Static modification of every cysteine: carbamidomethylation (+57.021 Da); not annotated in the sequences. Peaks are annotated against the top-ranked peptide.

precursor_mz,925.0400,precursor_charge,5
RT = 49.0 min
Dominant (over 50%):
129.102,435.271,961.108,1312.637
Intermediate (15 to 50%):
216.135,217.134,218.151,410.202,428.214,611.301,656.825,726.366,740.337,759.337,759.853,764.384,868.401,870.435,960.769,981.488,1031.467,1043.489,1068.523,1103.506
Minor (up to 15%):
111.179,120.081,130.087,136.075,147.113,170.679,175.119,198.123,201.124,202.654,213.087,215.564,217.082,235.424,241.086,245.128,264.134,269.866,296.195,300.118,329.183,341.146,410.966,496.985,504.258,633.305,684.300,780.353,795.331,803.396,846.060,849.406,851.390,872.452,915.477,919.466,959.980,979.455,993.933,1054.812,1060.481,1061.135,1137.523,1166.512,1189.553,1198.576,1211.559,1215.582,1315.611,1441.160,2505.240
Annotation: 147.11 y1 +K; 218.15 y2 +A; 611.30 y5 +TYE; 740.34 y6 +E; 868.40 y7 +Q; 981.49 y8 +L; 1068.52 y9 +S; 1215.58 y10 +F; 1312.64 y11 +P; 656.83 y11²⁺; 764.38 y13²⁺ +SK; 870.44 y15²⁺ +PD; 129.10 y1-H2O; 130.09 y1-NH3; 201.12 y2-NH3; 329.18 y3-H2O; 851.39 y7-NH3; 1198.58 y10-NH3; 919.47 b7-H2O; 300.12 int. PDS; 428.21 int. PDSK; 120.08 Imm-F; 136.08 Imm-Y
Likeliest peptide: HTRHYELYRRCKLEEM(ox)GFKDTDPDSKPFSLQETYEAK, good, 90%
PTMs: oxidation on M16
Mass error: -3.6 ppm
Matched intensity: 49%
Cleavages seen: 11 of 36
Precursor neutral mass: 4620.164 Da
Order not fixed by the main ion series: H1-D22, P23-D24, S25-K26, T33-E35

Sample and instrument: The sample material stems from Homo sapiens. Fragmentation | HCD.